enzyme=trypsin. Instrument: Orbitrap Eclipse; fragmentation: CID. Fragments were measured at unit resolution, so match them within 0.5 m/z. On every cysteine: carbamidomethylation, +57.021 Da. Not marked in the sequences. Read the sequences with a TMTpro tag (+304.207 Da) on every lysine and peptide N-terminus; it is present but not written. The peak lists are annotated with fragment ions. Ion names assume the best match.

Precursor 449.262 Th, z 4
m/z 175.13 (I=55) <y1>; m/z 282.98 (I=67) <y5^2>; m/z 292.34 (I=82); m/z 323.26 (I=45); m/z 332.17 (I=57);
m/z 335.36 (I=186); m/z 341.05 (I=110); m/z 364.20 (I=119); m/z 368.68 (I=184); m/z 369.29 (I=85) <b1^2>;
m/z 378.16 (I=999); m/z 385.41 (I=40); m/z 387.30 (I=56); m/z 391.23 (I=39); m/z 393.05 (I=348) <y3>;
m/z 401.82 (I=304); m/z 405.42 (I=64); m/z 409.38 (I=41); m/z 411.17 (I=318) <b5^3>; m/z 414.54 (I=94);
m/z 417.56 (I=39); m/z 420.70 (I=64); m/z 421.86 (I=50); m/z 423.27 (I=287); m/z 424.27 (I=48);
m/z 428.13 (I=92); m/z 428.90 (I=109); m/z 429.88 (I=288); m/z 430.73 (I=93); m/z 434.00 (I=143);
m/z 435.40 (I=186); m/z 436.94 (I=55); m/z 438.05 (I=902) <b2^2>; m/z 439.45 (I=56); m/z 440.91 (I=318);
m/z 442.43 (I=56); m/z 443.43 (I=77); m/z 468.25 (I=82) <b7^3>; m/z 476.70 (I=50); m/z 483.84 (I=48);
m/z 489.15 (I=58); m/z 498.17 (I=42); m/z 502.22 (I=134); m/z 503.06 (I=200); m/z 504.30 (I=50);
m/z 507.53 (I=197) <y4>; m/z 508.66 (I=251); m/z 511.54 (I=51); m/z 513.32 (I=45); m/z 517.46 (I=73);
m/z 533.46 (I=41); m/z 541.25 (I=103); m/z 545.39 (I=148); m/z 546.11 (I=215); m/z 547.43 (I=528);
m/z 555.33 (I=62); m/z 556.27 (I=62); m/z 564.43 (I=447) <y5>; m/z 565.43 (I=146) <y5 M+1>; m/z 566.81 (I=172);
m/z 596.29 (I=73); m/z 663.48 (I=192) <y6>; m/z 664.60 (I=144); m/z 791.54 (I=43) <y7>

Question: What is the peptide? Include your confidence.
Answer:
- KHEQVGNFAR (confidence 99%)

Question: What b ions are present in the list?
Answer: b1, b2, b5 and b7.

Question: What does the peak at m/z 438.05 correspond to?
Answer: Assignment for m/z 438.05: b2^2, i.e. the first 2 residues (KH), charge 2+.

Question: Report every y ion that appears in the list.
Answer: y1, y3, y4, y5, y6 and y7.

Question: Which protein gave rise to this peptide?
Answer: Elongin-A (Eloa, Q8CB77), residues 57 to 66.